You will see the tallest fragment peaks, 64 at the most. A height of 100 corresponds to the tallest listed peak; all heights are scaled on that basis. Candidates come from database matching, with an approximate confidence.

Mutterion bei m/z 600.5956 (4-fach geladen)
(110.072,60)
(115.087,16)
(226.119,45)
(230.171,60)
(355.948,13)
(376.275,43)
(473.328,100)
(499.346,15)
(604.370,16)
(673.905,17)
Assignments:
y1 +K(tmt)	376.275
y2 +P	473.328
y3 +M	604.370
b3 +(tmt)-GVI	499.346
b8++	673.905
internal PQ	226.119
immonium H	110.072
whole tag	230.171
Possible identities: {"(tmt)-GVIVDK(tmt)EFSHPQMPK(tmt)": "90%"}
Modified residues: a TMT 6/10/11-plex tag on the N-terminus, a TMT 6/10/11-plex tag on K6 and a TMT 6/10/11-plex tag on K15 | Chemical formula: C101[13C]12H182N23[15N]3O28S | Theoretical neutral mass: 2398.3651 Da | Mass error: -4.9 ppm | Matched intensity: 92% | Bond coverage: 5 of 14 | Species: Danio rerio | Observed mass: 2398.353 Da | Stretches of unproven order: G1-I3, V4-F8, S9-Q12

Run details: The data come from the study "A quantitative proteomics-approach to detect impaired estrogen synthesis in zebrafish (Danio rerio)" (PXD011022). The sample comes from Danio rerio. Conditions of this sample: material: testis; time: 21 days exposure. Protease: trypsin. Data acquired on Q Exactive.